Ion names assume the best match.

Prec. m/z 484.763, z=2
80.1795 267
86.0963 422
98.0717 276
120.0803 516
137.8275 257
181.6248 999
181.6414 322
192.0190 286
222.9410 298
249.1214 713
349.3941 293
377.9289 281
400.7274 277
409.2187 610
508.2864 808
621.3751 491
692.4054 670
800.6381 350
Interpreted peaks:
508.2864 y4
249.1214 a2
692.4054 y6
409.2187 y3
120.0803 immonium F
621.3751 y5
86.0963 immonium L/I
Matches:
1. EFALVFSR, 0.99
Elemental formula: C46H69N11O12

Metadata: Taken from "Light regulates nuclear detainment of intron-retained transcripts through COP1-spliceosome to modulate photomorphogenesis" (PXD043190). Taxon: Arabidopsis thaliana. Sample details: genotype: DCS3 overexpression (HA tag); treatment: immunoprecipitation bait DCS3 (HA tag). enzyme=trypsin. Spectra were recorded on Orbitrap Fusion using HCD fragmentation.